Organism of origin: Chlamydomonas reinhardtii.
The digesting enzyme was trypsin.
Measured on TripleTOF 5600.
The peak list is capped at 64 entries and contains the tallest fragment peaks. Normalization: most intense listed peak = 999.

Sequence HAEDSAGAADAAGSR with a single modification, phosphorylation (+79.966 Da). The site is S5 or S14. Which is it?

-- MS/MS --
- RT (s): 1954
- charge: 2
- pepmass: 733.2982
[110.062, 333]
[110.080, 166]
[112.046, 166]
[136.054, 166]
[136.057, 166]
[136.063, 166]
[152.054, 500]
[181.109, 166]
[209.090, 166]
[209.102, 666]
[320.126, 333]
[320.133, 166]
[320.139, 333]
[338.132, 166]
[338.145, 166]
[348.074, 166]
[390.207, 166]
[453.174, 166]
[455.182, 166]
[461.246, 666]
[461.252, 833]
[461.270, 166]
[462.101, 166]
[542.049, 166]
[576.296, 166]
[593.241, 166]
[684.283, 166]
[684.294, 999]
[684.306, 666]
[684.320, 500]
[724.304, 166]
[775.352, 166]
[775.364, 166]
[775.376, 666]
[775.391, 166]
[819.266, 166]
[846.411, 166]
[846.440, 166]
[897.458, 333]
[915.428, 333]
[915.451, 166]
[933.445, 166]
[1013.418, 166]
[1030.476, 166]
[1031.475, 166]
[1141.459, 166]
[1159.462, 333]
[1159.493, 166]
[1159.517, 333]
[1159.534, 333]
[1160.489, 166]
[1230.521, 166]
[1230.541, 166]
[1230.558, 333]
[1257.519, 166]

Compatible with y4 at 390.207, y5 at 461.246 and y9 at 775.364: S5. Not compatible: S14. The peptide is HAEDS[Phospho]AGAADAAGSR; the site is S5.

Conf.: 0.99
Peak identities:
a2 181.109
b2 209.102
b3-H2O 320.133
b3 338.145
y4 390.207
b4 453.174
y5 461.246
b6-H3PO4 593.241
precursor-H3PO4++ 684.306
y9 775.364
b8 819.266
y10 846.411
y11-H3PO4 915.428
y11 1013.418
y13-H3PO4 1159.493
y13-H3PO4 isotope 1160.489
y14-H3PO4 1230.541